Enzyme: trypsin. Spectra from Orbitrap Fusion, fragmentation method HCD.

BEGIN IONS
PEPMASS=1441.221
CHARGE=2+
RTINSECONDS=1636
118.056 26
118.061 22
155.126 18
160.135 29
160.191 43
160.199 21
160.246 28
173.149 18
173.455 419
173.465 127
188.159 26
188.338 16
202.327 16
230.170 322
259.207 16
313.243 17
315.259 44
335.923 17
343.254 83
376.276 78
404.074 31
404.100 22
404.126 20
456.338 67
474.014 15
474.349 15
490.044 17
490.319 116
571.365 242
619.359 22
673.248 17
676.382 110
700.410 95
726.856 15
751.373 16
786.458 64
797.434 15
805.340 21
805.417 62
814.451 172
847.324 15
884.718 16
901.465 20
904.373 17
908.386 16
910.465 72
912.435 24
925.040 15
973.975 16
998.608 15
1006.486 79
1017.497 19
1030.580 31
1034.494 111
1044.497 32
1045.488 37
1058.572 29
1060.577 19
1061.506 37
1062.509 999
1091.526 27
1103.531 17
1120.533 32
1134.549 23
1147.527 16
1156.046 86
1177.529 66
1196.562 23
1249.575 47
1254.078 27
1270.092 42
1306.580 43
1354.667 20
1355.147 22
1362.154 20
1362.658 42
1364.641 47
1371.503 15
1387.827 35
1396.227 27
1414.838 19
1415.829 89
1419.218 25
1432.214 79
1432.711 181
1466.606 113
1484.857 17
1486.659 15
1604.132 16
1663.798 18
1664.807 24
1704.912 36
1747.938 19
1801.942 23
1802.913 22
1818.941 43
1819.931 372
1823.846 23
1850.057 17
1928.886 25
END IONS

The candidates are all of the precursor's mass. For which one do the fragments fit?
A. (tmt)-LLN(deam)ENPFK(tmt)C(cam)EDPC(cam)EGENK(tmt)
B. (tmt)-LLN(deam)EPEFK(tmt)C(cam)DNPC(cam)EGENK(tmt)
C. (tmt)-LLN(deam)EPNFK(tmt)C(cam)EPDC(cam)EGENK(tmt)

(A)

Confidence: 0.99
Ion assignments: y1 +K(tmt) at 376.276; y2 +N at 490.319; y3 +E at 619.359; y4 +G at 676.382; y5 +E at 805.417; y7 +PC(cam) at 1062.509; y8 +D at 1177.529; y9 +E at 1306.580; y10 +C(cam) at 1466.606; y11^2 +K(tmt) at 912.435; y13^2 +PF at 1034.494; y14^2 +N at 1091.526; y15^2 +E at 1156.046; y17^2 +LN(deam) at 1270.092; b1 +(tmt)-L at 343.254; b2 +L at 456.338; b3 +N(deam) at 571.365; b4 +E at 700.410; b5 +N at 814.451; b7 +PF at 1058.572; b8 +K(tmt) at 1415.829; b10 +C(cam)E at 1704.912; b11 +D at 1819.931; b11^2 at 910.465; b14^2 +PC(cam)E at 1103.531; b16^2 +GE at 1196.562; y7-18 at 1044.497; y7-17 at 1045.488; y15-17^2 at 1147.527; b11-17 at 1802.913; b11-18^2 at 901.465; a1 at 315.259; a5 at 786.458; a7 at 1030.580; a8 at 1387.827; precursor-18^2 at 1432.214; precursor-17^2 at 1432.711; internal PFK(tmt)C(cam)ED at 1006.486; cleaved tag at 230.170